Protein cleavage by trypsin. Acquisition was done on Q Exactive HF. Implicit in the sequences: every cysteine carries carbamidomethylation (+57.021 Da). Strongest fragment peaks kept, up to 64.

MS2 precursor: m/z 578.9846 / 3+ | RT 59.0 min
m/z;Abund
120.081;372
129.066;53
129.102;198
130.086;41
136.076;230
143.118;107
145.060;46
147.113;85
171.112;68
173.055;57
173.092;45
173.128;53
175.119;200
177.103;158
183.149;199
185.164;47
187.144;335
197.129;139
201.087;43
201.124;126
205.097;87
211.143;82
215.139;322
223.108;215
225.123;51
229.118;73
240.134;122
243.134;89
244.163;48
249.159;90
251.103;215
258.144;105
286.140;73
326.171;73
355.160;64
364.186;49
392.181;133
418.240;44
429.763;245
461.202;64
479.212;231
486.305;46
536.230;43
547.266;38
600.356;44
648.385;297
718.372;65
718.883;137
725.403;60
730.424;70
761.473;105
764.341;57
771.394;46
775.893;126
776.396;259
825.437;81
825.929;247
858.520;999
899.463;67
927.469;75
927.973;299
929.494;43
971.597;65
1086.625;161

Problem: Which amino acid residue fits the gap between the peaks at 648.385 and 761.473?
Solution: Spacing 113.088 -> leucine or isoleucine (L/I), residue mass 113.084.

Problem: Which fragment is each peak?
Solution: 147.113 -> y1 | 244.163 -> y2 | 648.385 -> y5 | 761.473 -> y6 | 858.520 -> y7 | 429.763 -> y7(2+) | 971.597 -> y8 | 486.305 -> y8(2+) | 1086.625 -> y9 | 600.356 -> y10(2+) | 725.403 -> y12(2+) | 173.055 -> b2 | 286.140 -> b3 | 536.230 -> b5 | 764.341 -> b7 | 129.102 -> y1-H2O | 130.086 -> y1-NH3 | 355.160 -> b4-H2O | 145.060 -> a2 | 258.144 -> a3 | 326.171 -> int(DIP) | 364.186 -> int(ISY) | 392.181 -> int(YID) | 479.212 -> int(SYID) | 120.081 -> imm F | 136.076 -> imm Y

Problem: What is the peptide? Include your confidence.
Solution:
- N[Deamidated]GISYIDIPITFRPK [very strong, 98%]